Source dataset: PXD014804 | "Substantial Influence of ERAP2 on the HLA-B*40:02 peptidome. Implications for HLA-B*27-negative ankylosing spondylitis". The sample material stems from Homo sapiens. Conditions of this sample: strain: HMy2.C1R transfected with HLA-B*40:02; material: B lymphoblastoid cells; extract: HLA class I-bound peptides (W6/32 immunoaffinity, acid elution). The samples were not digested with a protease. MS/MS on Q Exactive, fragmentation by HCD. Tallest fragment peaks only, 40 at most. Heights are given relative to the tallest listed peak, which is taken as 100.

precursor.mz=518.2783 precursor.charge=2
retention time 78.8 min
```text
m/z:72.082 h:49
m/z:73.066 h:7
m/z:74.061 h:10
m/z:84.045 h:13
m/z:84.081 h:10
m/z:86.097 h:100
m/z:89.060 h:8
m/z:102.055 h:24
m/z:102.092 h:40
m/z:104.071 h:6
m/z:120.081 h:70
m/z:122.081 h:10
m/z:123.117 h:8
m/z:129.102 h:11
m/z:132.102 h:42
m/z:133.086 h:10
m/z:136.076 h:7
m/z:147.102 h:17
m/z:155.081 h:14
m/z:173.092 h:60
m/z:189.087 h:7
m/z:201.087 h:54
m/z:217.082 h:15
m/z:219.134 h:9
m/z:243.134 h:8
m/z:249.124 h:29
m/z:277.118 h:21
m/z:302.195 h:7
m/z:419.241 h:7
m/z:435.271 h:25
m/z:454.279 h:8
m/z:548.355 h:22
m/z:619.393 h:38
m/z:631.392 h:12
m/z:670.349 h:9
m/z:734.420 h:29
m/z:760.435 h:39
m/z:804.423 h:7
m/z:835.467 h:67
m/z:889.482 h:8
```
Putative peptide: AETDAIRFL
Certainty: 99%
Modifications: none
Chemical formula: C46H74N12O15
Theoretical neutral mass: 1034.5397 Da
Precursor mass error: +2.3 ppm
From protein: EARP and GARP complex-interacting protein 1 (EIPR1, Q53HC9)
Taxon: Homo sapiens
Observed mass: 1034.542 Da
Peak annotations: 74.061 = imm T; 84.045 = imm E-H2O; 86.097 = imm L/I; 102.055 = imm E; 120.081 = imm F; 132.102 = y1; 173.092 = a2; 189.087 = int. TD-CO; 201.087 = b2; 217.082 = int. TD; 435.271 = y3; 548.355 = y4; 619.393 = y5; 734.420 = y6; 835.467 = y7
Likely interfering peptide: FEELVRPF/2 at m/z 518.78, with 277.118 = b2; 419.241 = y3; 631.392 = y5; 760.435 = y6; 889.482 = y7